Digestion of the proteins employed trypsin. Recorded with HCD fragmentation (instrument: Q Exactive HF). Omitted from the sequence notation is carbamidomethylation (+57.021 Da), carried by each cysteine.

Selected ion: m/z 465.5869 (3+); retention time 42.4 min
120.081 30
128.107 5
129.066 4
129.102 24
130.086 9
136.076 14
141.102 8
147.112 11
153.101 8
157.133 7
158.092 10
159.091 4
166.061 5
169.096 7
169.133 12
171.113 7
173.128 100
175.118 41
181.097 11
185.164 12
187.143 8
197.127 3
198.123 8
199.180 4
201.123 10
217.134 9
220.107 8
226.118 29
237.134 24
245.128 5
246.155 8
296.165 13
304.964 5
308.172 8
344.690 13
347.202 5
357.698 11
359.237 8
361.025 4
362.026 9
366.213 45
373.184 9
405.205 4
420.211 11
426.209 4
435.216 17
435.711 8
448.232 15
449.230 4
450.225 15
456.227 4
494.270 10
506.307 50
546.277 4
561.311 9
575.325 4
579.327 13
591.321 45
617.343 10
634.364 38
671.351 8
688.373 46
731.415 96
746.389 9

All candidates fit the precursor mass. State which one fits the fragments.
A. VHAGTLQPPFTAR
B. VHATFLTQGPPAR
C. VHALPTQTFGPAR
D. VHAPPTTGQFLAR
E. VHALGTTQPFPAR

It is A, VHAGTLQPPFTAR. The b and y ions that match come to 11 for A, 4 for B, 4 for C, 7 for D and 5 for E.

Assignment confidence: 99%
Peak assignments:
* 120.081 = imm. F
* 158.092 = y1-NH3
* 175.118 = y1
* 237.134 = b2
* 246.155 = y2
* 296.165 = y5 2+
* 308.172 = b3
* 344.690 = y6 2+
* 347.202 = y3
* 448.232 = b5-H2O
* 494.270 = y4
* 561.311 = b6-H2O
* 579.327 = b6
* 591.321 = y5
* 671.351 = y6-NH3
* 688.373 = y6